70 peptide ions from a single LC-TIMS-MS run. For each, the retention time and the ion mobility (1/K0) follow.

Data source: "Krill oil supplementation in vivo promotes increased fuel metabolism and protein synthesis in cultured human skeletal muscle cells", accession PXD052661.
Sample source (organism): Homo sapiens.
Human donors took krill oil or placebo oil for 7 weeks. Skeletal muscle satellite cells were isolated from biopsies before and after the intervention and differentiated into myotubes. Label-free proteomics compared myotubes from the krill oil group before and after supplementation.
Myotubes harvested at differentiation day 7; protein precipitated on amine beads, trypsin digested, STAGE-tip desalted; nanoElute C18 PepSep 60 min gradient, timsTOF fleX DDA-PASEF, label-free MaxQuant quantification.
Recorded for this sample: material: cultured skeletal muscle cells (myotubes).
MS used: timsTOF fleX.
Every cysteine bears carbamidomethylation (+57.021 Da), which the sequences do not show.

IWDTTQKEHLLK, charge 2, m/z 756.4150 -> 1/K0 0.946, RT 16.6 min
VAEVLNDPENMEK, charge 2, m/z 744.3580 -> 1/K0 0.902, RT 20.8 min
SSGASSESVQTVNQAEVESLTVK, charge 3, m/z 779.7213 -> 1/K0 0.908, RT 27.6 min
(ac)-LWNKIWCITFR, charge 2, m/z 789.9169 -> 1/K0 0.983, RT 55.5 min
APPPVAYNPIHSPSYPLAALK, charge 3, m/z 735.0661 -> 1/K0 0.905, RT 35.1 min
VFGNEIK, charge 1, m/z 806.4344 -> 1/K0 1.192, RT 13.3 min
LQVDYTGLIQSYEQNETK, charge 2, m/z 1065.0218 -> 1/K0 1.091, RT 38.8 min
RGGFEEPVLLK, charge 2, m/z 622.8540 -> 1/K0 0.890, RT 23.0 min
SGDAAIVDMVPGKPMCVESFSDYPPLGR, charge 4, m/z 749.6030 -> 1/K0 0.921, RT 45.1 min
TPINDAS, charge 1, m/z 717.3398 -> 1/K0 1.091, RT 9.2 min
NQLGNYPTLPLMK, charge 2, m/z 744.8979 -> 1/K0 0.918, RT 36.1 min
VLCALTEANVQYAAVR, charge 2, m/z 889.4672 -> 1/K0 1.057, RT 30.9 min
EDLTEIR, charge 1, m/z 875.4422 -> 1/K0 1.239, RT 15.6 min
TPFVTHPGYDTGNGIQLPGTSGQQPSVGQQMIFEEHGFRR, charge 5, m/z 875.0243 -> 1/K0 0.959, RT 36.0 min
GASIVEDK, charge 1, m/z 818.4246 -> 1/K0 1.189, RT 8.6 min
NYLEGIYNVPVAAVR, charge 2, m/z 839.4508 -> 1/K0 0.985, RT 39.1 min
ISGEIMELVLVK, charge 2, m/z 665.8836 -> 1/K0 0.879, RT 45.1 min
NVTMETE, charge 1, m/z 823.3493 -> 1/K0 1.166, RT 12.1 min
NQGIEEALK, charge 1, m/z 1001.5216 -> 1/K0 1.274, RT 15.1 min
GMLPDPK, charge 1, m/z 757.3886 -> 1/K0 1.140, RT 15.7 min
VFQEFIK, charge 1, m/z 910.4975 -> 1/K0 1.260, RT 24.5 min
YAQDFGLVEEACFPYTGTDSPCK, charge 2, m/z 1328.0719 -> 1/K0 1.200, RT 41.6 min
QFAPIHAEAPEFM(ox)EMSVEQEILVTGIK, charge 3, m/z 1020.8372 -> 1/K0 0.992, RT 48.1 min
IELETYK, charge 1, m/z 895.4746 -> 1/K0 1.246, RT 16.8 min
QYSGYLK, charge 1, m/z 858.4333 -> 1/K0 1.192, RT 11.6 min
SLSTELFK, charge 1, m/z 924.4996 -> 1/K0 1.273, RT 25.5 min
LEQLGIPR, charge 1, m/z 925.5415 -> 1/K0 1.272, RT 22.0 min
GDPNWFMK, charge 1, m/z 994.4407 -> 1/K0 1.274, RT 26.0 min
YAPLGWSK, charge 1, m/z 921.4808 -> 1/K0 1.269, RT 21.2 min
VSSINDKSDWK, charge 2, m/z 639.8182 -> 1/K0 0.863, RT 10.3 min
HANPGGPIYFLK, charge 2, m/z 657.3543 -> 1/K0 0.880, RT 24.9 min
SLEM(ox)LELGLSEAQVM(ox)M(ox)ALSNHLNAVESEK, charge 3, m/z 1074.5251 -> 1/K0 1.109, RT 51.7 min
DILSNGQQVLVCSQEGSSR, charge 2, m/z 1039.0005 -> 1/K0 1.063, RT 30.4 min
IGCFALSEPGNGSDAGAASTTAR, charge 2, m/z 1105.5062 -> 1/K0 1.089, RT 26.0 min
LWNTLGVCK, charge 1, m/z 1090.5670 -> 1/K0 1.274, RT 25.2 min
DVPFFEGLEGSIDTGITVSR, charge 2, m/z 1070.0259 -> 1/K0 1.108, RT 55.8 min
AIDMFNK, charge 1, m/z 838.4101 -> 1/K0 1.217, RT 18.8 min
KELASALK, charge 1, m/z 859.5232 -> 1/K0 1.214, RT 8.4 min
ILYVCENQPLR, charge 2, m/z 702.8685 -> 1/K0 0.901, RT 25.0 min
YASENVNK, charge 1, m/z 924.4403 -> 1/K0 1.263, RT 2.5 min
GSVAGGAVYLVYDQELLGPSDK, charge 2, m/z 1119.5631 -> 1/K0 1.127, RT 43.5 min
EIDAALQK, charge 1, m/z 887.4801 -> 1/K0 1.233, RT 12.6 min
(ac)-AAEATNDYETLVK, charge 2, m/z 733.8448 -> 1/K0 0.953, RT 21.9 min
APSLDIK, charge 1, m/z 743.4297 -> 1/K0 1.123, RT 15.8 min
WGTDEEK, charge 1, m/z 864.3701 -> 1/K0 1.205, RT 8.3 min
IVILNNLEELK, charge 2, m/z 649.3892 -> 1/K0 0.900, RT 38.0 min
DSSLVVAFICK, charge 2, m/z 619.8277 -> 1/K0 0.883, RT 40.3 min
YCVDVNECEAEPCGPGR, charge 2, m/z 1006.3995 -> 1/K0 1.010, RT 20.0 min
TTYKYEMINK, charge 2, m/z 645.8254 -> 1/K0 0.875, RT 12.9 min
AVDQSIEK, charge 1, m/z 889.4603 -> 1/K0 1.242, RT 8.1 min
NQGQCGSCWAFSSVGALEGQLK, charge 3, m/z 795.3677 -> 1/K0 0.974, RT 41.9 min
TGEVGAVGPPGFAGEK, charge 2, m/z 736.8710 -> 1/K0 0.922, RT 23.0 min
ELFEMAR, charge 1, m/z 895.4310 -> 1/K0 1.252, RT 23.6 min
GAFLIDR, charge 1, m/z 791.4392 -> 1/K0 0.999, RT 31.9 min
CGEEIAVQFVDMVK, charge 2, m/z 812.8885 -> 1/K0 0.992, RT 44.3 min
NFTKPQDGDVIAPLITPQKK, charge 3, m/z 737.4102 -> 1/K0 0.931, RT 26.9 min
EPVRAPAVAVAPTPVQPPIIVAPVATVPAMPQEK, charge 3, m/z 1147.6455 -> 1/K0 1.024, RT 47.7 min
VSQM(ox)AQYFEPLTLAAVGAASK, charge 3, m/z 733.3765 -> 1/K0 0.925, RT 44.1 min
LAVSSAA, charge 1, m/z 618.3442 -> 1/K0 1.024, RT 13.3 min
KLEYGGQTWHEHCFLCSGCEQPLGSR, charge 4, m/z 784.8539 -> 1/K0 0.871, RT 24.5 min
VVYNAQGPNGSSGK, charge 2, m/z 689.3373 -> 1/K0 0.868, RT 9.0 min
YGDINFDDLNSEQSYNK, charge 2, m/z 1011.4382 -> 1/K0 1.035, RT 29.8 min
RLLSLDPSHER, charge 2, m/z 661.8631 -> 1/K0 0.886, RT 14.7 min
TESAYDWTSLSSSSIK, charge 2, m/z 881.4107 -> 1/K0 1.000, RT 31.4 min
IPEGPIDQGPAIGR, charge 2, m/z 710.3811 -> 1/K0 0.905, RT 24.2 min
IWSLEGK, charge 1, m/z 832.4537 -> 1/K0 1.212, RT 38.6 min
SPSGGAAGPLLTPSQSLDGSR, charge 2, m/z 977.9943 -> 1/K0 1.057, RT 27.0 min
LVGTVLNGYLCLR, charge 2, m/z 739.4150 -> 1/K0 0.930, RT 41.2 min
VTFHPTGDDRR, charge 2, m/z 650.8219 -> 1/K0 0.862, RT 8.1 min
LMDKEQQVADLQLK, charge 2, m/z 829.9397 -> 1/K0 0.982, RT 22.9 min